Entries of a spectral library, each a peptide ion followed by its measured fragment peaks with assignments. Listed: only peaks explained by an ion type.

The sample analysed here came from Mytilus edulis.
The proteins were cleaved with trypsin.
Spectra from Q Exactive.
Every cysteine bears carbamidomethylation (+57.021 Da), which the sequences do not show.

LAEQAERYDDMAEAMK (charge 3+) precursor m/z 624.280
129.102   65 "y1-H2O" / 130.086   54 "y1-NH3" / 136.075   27 "immonium Y" / 147.112   93 "y1" / 157.133   100 "a2"
185.128   66 "b2" / 272.123   17 "internal AEA" / 278.152   81 "y2" / 311.134   8 "internal AEQ-H2O" / 329.143   8 "internal AEQ"
349.189   69 "y3" / 460.222   8 "y4-H2O" / 478.235   29 "y4" / 549.263   29 "y5" / 662.304   18 "y6-H2O"
680.305   52 "y6" / 715.306   36 "y12²⁺" / 715.810   38 "y12²⁺ M+1" / 770.823   24 "y13-NH3²⁺" / 779.333   44 "y13²⁺"
795.327   15 "y7" / 834.848   10 "y14-H2O²⁺" / 843.855   56 "y14²⁺" / 844.351   74 "y14²⁺ M+1" / 879.376   59 "y15²⁺"
879.875   78 "y15²⁺ M+1" / 1073.417   8 "y9" / 1211.502   15 "y10-H2O"
P(correct): 0.99